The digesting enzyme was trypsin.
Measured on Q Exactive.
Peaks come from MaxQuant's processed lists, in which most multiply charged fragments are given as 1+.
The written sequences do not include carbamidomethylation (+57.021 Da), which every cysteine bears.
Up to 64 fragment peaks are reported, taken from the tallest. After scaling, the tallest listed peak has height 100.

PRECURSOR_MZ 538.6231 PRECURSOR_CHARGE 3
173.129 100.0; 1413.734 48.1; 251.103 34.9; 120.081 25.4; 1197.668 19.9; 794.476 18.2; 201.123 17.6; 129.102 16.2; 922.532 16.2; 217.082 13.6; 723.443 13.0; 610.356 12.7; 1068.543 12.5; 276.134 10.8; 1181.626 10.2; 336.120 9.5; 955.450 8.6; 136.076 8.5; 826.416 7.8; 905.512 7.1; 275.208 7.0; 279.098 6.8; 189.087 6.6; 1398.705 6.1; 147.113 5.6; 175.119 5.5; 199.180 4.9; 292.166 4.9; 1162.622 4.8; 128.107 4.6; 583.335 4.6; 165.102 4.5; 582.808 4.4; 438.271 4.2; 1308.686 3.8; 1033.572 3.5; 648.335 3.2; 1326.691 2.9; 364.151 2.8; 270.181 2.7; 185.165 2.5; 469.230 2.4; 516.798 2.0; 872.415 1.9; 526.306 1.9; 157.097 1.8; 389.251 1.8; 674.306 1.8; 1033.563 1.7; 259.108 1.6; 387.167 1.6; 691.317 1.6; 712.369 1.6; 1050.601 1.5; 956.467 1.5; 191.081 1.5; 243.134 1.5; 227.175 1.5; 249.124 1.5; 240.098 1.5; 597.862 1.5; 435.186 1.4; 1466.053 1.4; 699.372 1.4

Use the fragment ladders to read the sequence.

Neutral precursor mass: 1612.847 Da, from m/z 538.6231 at charge 3+.

y series, C-terminal residue first, counted from water plus a proton (19.018):
y1 147.113: +128.095 = K
y2 275.208: +128.095 = K
y3 438.271: +163.063 = Y
y5 610.356: +172.085 = a mass that would fit A + T
y6 723.443: +113.087 = L/I
y7 794.476: +71.033 = A
y8 922.532: +128.056 = Q
y9 1050.601: +128.069 = Q
y10 1197.668: +147.067 = F
y11 1326.691: +129.023 = E
y12 1413.734: +87.043 = S
Gap between the last y ion and the whole peptide (MH+): 200.12 = a mass that would fit L/I + S, or T + V

Putting the steps together: {200.12}SEFQQAL{172.085}YKK. This is not a full sequence. Mass does not tell L from I, so L stands for either.

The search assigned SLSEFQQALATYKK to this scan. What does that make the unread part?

- SL: calculated 200.116, observed 200.12
- AT: calculated 172.085, observed 172.085
The whole peptide comes to 1612.846 Da, against 1612.847 measured.

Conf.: 99%
Assigned peaks: 147.113 [y1 +K], 275.208 [y2 +K], 438.271 [y3 +Y], 610.356 [y5 +AT], 723.443 [y6 +L], 794.476 [y7 +A], 922.532 [y8 +Q], 1050.601 [y9 +Q], 1197.668 [y10 +F], 1326.691 [y11 +E], 1413.734 [y12 +S], 201.123 [b2 +SL], 129.102 [y1-H2O], 905.512 [y8-NH3], 1033.572 [y9-NH3], 516.798 [y9-H2O++], 1308.686 [y11-H2O], 674.306 [b6-H2O], 173.129 [a2], 189.087 [SE-CO internal], 217.082 [SE internal], 276.134 [FQ internal], 292.166 [YK internal], 364.151 [SEF internal], 120.081 [immonium F], 136.076 [immonium Y]